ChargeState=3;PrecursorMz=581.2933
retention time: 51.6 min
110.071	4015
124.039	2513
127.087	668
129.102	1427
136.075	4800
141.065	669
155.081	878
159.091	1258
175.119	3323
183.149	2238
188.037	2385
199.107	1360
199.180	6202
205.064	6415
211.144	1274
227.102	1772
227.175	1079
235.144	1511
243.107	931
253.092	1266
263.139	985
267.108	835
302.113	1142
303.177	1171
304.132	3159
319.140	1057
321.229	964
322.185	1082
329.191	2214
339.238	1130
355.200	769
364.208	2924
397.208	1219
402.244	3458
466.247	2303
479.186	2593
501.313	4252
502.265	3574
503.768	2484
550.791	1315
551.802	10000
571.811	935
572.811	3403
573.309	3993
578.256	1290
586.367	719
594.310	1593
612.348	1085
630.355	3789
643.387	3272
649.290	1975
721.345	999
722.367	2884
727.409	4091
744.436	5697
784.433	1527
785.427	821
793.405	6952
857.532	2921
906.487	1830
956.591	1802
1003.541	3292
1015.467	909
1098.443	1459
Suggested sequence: KPLWC(cam)GDTGPEVVQR
Confidence in the match: firm, 99%
Chemical formula: C76H120N22O23S; Bond coverage: 8 of 14; Neutral mass: 1740.858 Da; Residues the ladder does not order: K1-L3, W4-T8
Fragment annotation: {"imm. W": 159.091, "y1+": 175.119, "y2+": 303.177, "b3-H2O+": 321.229, "b3+": 339.238, "y6-H2O++": 355.200, "y6++": 364.208, "y3+": 402.244, "y4+": 501.313, "y5-H2O+": 612.348, "y5+": 630.355, "y6+": 727.409, "y7+": 784.433, "b9+": 1015.467}

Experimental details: Digestion was done with trypsin. The spectra come from Q Exactive HF, and fragmentation was by HCD.